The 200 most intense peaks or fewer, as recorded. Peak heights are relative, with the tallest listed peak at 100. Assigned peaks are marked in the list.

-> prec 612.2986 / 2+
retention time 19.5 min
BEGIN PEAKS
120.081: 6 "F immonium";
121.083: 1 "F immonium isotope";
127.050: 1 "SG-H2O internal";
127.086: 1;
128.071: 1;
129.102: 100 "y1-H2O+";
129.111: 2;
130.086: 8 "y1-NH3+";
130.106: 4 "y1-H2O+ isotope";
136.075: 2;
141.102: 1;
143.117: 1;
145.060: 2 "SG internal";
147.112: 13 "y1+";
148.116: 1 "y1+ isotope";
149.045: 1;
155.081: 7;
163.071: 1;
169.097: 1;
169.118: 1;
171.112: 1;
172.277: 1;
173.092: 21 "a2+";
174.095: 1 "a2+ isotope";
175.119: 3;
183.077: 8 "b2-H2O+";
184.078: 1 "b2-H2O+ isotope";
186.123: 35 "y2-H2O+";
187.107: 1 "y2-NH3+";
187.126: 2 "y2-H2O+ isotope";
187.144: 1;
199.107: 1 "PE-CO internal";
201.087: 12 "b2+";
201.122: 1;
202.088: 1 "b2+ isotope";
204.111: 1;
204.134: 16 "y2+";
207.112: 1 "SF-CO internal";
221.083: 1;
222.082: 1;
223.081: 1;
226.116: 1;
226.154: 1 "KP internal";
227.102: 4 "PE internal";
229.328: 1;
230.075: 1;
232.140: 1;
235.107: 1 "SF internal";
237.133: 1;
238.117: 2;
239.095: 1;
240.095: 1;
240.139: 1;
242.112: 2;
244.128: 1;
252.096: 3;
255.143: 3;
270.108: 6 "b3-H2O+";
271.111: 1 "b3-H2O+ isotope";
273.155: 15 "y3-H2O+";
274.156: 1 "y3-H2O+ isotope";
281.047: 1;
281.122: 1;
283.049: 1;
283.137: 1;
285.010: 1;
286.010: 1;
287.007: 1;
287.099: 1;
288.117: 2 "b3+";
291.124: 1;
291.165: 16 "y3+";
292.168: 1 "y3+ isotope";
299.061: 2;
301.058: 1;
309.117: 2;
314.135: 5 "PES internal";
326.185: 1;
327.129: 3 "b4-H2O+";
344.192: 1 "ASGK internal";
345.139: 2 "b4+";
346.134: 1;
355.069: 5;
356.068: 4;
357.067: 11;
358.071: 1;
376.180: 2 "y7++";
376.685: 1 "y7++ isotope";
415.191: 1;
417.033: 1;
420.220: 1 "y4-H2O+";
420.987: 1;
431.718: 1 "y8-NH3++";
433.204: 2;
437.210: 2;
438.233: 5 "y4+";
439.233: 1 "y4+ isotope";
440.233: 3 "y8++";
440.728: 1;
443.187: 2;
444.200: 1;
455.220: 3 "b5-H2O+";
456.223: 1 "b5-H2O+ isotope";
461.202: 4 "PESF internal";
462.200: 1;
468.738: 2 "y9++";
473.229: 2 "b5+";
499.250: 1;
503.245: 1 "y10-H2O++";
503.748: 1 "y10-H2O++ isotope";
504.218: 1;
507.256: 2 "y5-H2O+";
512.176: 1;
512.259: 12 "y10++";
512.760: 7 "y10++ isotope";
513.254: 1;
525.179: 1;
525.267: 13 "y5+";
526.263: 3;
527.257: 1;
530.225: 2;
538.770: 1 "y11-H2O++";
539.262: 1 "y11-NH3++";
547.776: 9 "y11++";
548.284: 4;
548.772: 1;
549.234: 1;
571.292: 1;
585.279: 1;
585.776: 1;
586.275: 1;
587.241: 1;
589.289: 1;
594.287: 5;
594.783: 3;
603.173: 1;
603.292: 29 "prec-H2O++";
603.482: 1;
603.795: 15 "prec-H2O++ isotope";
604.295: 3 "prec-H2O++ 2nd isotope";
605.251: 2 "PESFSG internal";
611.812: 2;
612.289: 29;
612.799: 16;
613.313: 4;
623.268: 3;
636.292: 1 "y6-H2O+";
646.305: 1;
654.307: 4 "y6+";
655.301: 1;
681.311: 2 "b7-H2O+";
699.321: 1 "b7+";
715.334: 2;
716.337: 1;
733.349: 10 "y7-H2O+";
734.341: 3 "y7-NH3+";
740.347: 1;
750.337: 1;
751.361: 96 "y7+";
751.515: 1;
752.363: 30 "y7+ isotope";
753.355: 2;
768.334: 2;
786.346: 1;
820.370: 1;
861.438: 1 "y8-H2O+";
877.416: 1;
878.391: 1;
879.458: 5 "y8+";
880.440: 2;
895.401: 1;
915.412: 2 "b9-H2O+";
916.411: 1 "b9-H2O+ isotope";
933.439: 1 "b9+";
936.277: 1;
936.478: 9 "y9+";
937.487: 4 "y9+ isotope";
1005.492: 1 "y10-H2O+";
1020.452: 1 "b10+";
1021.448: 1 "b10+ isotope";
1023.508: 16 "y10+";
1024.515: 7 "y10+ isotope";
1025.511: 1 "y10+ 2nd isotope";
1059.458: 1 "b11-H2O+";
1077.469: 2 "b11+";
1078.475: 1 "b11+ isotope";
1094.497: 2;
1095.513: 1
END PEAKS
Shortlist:
- EASGKPESFSGK (99%)
PTMs: none
Elemental formula: C52H82N14O20
Theoretical neutral mass: 1222.5830 Da
Precursor error: -0.3 ppm
Backbone bonds with an ion: 11 of 11
Measured neutral mass: 1222.583 Da
Cleavage: one end was not made by the enzyme

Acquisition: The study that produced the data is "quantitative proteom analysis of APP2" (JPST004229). Species of origin: Arabidopsis thaliana. The protein sample was treated with trypsin for digestion. The instrument was Orbitrap Exploris 480, and the fragmentation method was HCD.